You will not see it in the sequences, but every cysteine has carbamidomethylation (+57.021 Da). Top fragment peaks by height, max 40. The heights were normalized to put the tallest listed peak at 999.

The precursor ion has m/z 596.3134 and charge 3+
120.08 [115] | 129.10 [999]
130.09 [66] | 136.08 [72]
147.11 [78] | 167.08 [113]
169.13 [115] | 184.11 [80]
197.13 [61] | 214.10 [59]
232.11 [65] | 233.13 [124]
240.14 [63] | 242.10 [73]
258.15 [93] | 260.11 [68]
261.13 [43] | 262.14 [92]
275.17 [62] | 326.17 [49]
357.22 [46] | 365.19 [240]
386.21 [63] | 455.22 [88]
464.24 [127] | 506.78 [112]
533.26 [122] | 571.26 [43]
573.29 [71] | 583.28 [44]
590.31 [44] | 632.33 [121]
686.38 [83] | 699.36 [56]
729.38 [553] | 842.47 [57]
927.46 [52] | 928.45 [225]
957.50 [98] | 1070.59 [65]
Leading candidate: QMISEKLDIPVEEQK
Certainty: near certain
Elemental formula: C77H131N19O27S
Monoisotopic mass: 1785.9183 Da
Error: +0.1 ppm
From protein: Ubiquitin-like protein 4A (LOC113502275, A0A7E5WFU9)
Species: Trichoplusia ni
Measured neutral mass: 1785.918 Da
Peak annotations: 129.10 (y1-H2O), 130.09 (y1-NH3), 147.11 (y1), 169.13 (internal PV-CO), 197.13 (internal PV), 232.11 (a2), 242.10 (b2-H2O), 258.15 (y2-NH3), 260.11 (b2), 275.17 (y2), 326.17 (internal DIP), 357.22 (internal KLD), 365.19 (y6++), 386.21 (y3-H2O), 455.22 (internal PVEE), 464.24 (b8-H2O++), 533.26 (y4), 571.26 (b5-H2O), 583.28 (internal PVEEQ), 590.31 (precursor-H2O+++), 632.33 (y5), 699.36 (b6-H2O), 729.38 (y6), 842.47 (y7), 927.46 (b8-H2O), 928.45 (b8-NH3), 957.50 (y8), 1070.59 (y9)

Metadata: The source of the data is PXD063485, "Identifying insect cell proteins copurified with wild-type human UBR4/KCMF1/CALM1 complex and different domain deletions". The biological material was derived from Trichoplusia ni. Sample details: strain: High Five cells; material: purified recombinant human UBR4/KCMF1/CALM1 complex with copurified insect proteins; extract: HisTrap affinity and size-exclusion purification. Digestion: trypsin. The mass spectrometer used was Orbitrap Exploris 480, with HCD as the fragmentation method.